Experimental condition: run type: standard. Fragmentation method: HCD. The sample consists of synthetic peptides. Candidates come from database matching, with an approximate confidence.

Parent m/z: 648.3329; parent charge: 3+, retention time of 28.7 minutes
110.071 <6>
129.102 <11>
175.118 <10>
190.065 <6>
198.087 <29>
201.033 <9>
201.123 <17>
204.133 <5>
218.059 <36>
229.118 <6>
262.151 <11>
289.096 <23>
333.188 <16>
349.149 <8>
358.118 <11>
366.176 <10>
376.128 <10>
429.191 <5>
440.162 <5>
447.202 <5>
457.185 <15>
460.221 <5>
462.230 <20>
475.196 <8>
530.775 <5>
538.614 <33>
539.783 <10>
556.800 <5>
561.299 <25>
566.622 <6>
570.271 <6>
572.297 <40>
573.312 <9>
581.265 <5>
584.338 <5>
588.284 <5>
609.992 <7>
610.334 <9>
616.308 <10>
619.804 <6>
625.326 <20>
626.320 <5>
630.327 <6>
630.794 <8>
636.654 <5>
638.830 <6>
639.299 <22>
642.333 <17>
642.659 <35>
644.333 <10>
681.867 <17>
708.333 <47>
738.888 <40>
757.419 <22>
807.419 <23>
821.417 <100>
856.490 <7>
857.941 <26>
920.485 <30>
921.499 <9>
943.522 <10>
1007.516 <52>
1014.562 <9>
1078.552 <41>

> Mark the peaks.
175.118 -> y_1 +R | 556.800 -> y_8^2 | 625.326 -> y_9^2 +H | 681.867 -> y_10^2 +I | 738.888 -> y_11^2 +N | 807.419 -> y_12^2 +H | 538.614 -> y_12^3 | 857.941 -> y_13^2 +T | 572.297 -> y_13^3 | 609.992 -> y_14^3 +I | 229.118 -> b_2 +DI | 581.265 -> b_5 +THN | 201.123 -> a_2 | 642.333 -> p-18^3 | 642.659 -> p-17^3 | 110.071 -> Imm-H

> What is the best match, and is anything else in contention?
DITHNIHYENYRVIR
Confidence: almost certain